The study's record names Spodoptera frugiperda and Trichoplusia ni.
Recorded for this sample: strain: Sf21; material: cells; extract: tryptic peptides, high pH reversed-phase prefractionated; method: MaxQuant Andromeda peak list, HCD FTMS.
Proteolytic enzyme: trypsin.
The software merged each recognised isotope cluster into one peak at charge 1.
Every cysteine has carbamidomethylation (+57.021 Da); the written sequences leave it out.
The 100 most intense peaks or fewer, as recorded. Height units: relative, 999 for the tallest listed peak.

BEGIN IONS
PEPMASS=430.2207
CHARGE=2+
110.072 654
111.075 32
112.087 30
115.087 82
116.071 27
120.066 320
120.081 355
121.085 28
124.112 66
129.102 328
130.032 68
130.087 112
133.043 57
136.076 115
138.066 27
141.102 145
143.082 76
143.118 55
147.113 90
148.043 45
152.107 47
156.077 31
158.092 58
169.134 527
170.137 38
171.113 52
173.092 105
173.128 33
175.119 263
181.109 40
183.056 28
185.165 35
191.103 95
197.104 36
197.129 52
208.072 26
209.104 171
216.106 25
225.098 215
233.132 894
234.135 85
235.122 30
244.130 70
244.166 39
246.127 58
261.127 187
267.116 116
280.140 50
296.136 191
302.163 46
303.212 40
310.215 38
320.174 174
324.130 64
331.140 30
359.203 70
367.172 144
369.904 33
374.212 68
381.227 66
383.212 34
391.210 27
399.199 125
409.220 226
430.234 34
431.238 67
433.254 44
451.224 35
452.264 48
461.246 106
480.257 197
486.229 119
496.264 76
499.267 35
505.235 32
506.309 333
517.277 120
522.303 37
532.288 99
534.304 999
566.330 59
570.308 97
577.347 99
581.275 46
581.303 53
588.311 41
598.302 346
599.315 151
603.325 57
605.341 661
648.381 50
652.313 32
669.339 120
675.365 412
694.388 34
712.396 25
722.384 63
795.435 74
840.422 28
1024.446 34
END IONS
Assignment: M(+15.99)ILSHAAT
Confidence: 99%
Calculated monoisotopic mass: 858.4269 Da | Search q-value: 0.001 | Protein: Ubiquinone biosynthesis monooxygenase COQ6, mitochondrial (LOC118275295, A0A9R0DD71) | Protein positions: 469-476 | Organism: Spodoptera frugiperda | Observed mass: 858.427 Da
Peak identities: 120.066 -> y1; 191.103 -> y2; 399.199 -> y4; 486.229 -> y5; 599.315 -> y6; 712.396 -> y7; 261.127 -> b2; 374.212 -> b3; 461.246 -> b4; 598.302 -> b5; 669.339 -> b6; 173.092 -> y2-H2O; 244.130 -> y3-H2O; 581.303 -> y6-H2O; 694.388 -> y7-H2O; 197.129 -> b2-CH4SO; 310.215 -> b3-CH4SO; 534.304 -> b5-CH4SO; 605.341 -> b6-CH4SO; 233.132 -> a2; 570.308 -> a5; 280.140 -> internal HAA; 296.136 -> internal SHA; 367.172 -> internal SHAA; 409.220 -> internal LSHA; 110.072 -> imm(H); 111.075 -> imm(H) 13C; 234.135 -> a2 13C